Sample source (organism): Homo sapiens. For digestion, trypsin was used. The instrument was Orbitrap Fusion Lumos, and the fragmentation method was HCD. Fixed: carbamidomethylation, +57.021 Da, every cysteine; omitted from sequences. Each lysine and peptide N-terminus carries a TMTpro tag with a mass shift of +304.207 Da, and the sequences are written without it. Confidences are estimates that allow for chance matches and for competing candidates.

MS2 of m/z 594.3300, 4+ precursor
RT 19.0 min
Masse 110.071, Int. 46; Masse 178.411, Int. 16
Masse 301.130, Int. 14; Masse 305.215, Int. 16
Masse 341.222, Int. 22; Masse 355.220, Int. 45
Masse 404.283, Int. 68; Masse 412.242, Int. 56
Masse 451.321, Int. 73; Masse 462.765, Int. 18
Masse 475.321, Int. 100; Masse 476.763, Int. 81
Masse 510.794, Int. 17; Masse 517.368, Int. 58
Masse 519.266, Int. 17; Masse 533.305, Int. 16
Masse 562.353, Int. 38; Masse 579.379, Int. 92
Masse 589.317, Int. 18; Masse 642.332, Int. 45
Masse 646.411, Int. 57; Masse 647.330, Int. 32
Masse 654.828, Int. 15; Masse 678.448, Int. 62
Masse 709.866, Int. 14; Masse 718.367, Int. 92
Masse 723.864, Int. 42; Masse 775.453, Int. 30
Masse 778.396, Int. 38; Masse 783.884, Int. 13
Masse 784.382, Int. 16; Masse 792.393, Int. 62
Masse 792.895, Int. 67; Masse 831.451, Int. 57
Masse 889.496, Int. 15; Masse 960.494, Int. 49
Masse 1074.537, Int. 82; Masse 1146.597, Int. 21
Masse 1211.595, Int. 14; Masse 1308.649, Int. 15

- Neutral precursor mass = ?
  A neutral mass of 2373.291 Da follows from (m/z − 1.00728) × 4.

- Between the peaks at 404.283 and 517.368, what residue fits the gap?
  The interval measures 113.085 and matches leucine or isoleucine (L/I), residue mass 113.084.

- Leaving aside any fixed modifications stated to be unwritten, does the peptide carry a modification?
  No, none to report.

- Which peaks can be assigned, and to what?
  579.379,y2
451.321,y1
404.283,b1
792.895,b10²⁺ isotope
792.393,b10²⁺
678.448,y3
517.368,b2
646.411,b3
110.071,imm H
642.332,b8²⁺
723.864,b9²⁺
562.353,y2-NH3
775.453,b4
1146.597,b7
784.382,b10-NH3²⁺ isotope
305.215,intact tag
889.496,b5
301.130,int(HY)
783.884,b10-NH3²⁺

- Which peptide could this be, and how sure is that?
  VLEENQEHYHIVQK - near certain